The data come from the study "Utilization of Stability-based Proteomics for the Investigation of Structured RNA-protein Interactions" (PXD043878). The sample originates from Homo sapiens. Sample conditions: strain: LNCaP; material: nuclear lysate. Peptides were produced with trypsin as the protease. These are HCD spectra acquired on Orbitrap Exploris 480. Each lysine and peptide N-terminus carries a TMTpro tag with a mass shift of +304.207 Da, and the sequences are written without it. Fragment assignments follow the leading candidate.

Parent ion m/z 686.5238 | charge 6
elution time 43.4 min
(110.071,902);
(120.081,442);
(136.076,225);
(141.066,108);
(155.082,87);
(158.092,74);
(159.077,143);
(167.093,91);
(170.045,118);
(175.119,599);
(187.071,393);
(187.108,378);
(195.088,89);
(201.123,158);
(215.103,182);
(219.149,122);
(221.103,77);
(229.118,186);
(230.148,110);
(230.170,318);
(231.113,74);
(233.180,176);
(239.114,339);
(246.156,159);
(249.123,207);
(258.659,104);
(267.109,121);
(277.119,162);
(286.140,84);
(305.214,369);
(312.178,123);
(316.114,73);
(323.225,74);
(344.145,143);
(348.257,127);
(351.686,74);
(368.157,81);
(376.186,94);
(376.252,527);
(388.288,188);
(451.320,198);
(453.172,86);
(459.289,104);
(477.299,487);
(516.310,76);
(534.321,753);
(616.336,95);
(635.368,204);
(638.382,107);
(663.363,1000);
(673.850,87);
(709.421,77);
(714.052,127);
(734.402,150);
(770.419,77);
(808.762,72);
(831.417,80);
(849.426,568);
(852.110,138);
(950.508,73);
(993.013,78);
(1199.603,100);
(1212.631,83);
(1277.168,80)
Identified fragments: 663.363: b4, 110.071: H immonium, 534.321: b3, 175.119: y1, 849.426: b6, 376.252: b1, 477.299: b2, 120.081: F immonium, 187.071: internal-GE, 187.108: internal-DV-CO, 305.214: whole tag, 239.114: internal-TH, 249.123: internal-EF-CO, 635.368: a4, 229.118: internal-VE, 215.103: internal-DV, 277.119: internal-EF, 201.123: internal-VT, 734.402: b5, 159.077: internal-TG, 344.145: internal-DVE, 348.257: a1, 312.178: y2, 267.109: internal-HE, 141.066: internal-TG-H2O, 459.289: b2-H2O, 616.336: y7++, 376.186: internal-VEF, 673.850: y8++, 453.172: internal-HEDA, 286.140: y4++, 1212.631: y16++, 368.157: internal-THE, 831.417: b6-H2O, 1277.168: y17++, 770.419: y15+++, 221.103: internal-TH-H2O, 516.310: b3-H2O, 158.092: y1-NH3, 316.114: internal-EAD, 808.762: y16+++
Suggested sequence: ATGEADVEFVTHEDAVAAMSKDKNNMQHR
Estimated confidence: confident, 99%
Elemental formula: C156[13C]21H284N44[15N]6O57S2 | Theoretical neutral mass: 4113.0829 Da | Matched intensity: 78% | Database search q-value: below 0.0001 | Source protein: Heterogeneous nuclear ribonucleoprotein H3 (HNRNPH3, P31942) | Residues: 233-261 | Protein's organism: Homo sapiens | Observed mass: 4113.099 Da